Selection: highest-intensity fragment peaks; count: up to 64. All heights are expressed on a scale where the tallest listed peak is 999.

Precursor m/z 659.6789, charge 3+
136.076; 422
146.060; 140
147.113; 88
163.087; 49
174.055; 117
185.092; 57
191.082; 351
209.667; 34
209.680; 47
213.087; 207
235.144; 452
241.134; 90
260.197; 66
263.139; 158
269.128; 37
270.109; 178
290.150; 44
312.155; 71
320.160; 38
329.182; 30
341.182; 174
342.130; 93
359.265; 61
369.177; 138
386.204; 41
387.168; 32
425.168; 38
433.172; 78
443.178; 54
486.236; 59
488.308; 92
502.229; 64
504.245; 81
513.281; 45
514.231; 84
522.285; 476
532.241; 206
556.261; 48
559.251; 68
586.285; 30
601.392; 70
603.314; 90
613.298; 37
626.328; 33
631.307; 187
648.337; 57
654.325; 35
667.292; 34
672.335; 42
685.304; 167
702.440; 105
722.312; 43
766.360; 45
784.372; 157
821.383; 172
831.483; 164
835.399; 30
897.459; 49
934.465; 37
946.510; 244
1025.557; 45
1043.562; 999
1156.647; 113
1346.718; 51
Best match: VYGPDVW(+3.99)LPDETLEVLK - probable, 90%
Chemical formula: C92H141N19O29 | Monoisotopic mass: 1976.0143 Da | Error: +0.3 ppm | Explained intensity: 76% | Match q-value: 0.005 | Protein: Isocitrate dehydrogenase [NADP] (icd1, Q0K790) | Protein positions: 77-93 | Observed mass: 1976.015 Da | Residues the ladder does not order: V1-Y2, P4-D5
Fragment matches:
136.076 → imm(Y)
147.113 → y1+
185.092 → internal PD-CO
213.087 → internal PD
235.144 → a2+
260.197 → y2+
263.139 → b2+
270.109 → internal GPD
290.150 → internal VW(+3.99)
312.155 → internal PDV
320.160 → b3+
342.130 → internal PDE
359.265 → y3+
369.177 → internal GPDV
433.172 → internal YGPD
443.178 → internal PDET
488.308 → y4+
502.229 → internal PDVW(+3.99)
504.245 → a5+
513.281 → y9-H2O++
514.231 → b5-H2O+
522.285 → y9++
532.241 → b5+
556.261 → internal PDETL
601.392 → y5+
603.314 → a6+
613.298 → b6-H2O+
631.307 → b6+
685.304 → internal PDETLE
702.440 → y6+
821.383 → b7+
831.483 → y7+
934.465 → b8+
946.510 → y8+
1025.557 → y9-H2O+
1043.562 → y9+
1156.647 → y10+
1346.718 → y11+

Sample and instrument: Organism of origin: Cupriavidus necator H16. Recorded for this sample: strain: H16 (DSM 428); genome: GCA_000009285.2; material: whole cells; setting: chemostat steady state; medium: minimal medium, ammonium limitation (fructose carbon source); dilution rate: 0.25 per hour. The proteins had been digested by trypsin. Tandem mass spectra were obtained on Q Exactive HF by means of HCD fragmentation.